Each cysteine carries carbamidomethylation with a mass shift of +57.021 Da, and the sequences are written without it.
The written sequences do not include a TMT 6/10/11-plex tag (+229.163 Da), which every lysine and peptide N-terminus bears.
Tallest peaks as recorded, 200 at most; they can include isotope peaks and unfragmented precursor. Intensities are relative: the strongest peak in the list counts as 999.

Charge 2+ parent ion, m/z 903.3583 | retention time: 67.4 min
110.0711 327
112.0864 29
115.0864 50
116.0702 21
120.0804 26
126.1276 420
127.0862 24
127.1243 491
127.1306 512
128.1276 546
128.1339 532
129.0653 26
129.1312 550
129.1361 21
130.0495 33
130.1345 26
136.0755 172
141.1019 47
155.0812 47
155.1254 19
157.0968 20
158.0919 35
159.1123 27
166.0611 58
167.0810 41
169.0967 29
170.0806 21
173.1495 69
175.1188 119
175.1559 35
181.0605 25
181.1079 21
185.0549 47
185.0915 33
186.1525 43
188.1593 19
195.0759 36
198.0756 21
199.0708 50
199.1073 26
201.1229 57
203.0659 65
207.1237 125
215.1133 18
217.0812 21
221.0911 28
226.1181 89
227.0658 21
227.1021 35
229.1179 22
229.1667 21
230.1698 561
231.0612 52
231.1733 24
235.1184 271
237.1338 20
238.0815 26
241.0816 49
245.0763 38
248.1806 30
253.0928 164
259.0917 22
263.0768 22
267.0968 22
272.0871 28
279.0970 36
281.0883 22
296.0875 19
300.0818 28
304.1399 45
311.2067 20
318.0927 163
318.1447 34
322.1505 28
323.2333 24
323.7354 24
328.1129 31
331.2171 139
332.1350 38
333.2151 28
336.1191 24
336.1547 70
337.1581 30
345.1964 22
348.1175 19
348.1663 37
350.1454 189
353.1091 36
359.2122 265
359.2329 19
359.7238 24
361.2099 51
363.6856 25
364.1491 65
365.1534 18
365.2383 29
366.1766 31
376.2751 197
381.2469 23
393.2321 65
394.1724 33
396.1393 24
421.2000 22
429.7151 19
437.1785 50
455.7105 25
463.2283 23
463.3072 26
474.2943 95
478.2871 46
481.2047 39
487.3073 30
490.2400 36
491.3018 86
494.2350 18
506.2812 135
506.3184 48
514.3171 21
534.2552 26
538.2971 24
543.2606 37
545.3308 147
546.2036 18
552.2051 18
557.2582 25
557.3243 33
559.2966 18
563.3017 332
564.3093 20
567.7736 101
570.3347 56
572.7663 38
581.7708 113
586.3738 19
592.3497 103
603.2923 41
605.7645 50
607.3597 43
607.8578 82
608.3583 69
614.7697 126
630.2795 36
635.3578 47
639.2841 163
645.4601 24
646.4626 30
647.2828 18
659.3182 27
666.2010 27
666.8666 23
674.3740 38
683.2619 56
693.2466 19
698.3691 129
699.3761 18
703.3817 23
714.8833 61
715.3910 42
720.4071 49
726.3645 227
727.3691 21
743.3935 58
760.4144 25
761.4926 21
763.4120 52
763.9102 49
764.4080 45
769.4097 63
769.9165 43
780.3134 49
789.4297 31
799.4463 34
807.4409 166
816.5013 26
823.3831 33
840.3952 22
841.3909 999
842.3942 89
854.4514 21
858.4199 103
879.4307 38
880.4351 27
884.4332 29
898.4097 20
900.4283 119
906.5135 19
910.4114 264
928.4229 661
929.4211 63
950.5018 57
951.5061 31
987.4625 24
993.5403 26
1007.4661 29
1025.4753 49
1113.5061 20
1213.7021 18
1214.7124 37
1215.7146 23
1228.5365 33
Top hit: EFGYDSPHDLDS[Phospho]D (prob. 0.99)
Modified residues: phosphorylation on S12 | Molecular formula: C72[13C]4H106N16[15N]O32P | Calculated mass: 1804.7032 Da | Bond coverage: 9 of 12 | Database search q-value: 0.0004 | Species: Homo sapiens | Stretches of unproven order: L10-D13
Identified fragments: immonium H 110.0711 | immonium F 120.0804 | reporter 126.1276 | reporter 127.1243 | reporter 127.1306 | reporter 128.1276 | reporter 128.1339 | reporter 129.1312 | reporter 129.1361 | reporter 130.1345 | immonium Y 136.0755 | SP-CO internal 157.0968 | SP-H2O internal 167.0810 | SP internal 185.0915 | DL-CO internal 201.1229 | y2-H3PO4 203.0659 | PH-CO internal 207.1237 | GY internal 221.0911 | DL internal 229.1179 | tag ion 230.1698 | tag ion iso1 231.1733 | PH internal 235.1184 | HD internal 253.0928 | YD internal 279.0970 | SPH-H2O internal 304.1399 | y3-H3PO4 318.0927 | SPH internal 322.1505 | a1 331.2171 | GYD internal 336.1191 | PHD internal 350.1454 | b1 359.2122 | HDL internal 366.1766 | DSPH internal 437.1785 | PHDL internal 463.2283 | a2 478.2871 | HDLD internal 481.2047 | b2 506.2812 | y5-H3PO4 546.2036 | b3 563.3017 | b3 iso1 564.3093 | b8-H2O++ 572.7663 | b8++ 581.7708 | b9-H2O++ 630.2795 | b9++ 639.2841 | y6-H3PO4 683.2619 | a4 698.3691 | a4 iso1 699.3761 | b4 726.3645 | b4 iso1 727.3691 | y7-H3PO4 780.3134 | b5-H2O 823.3831 | b5 841.3909 | b5 iso1 842.3942 | a6 900.4283 | b6-H2O 910.4114 | b6 928.4229 | b6 iso1 929.4211 | b7-H2O 1007.4661 | b7 1025.4753

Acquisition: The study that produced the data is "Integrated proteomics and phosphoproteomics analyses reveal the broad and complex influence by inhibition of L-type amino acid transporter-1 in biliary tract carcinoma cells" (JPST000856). The sample was sourced from Homo sapiens. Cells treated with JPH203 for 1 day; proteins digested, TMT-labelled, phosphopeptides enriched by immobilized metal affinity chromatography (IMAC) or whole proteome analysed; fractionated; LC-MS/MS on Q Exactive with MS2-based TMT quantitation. Recorded for this sample: strain: KKU-055; material: biliary tract cancer cells; extract: IMAC phosphopeptide enrichment. Enzymatic digestion was performed using trypsin. The instrument used was Q Exactive.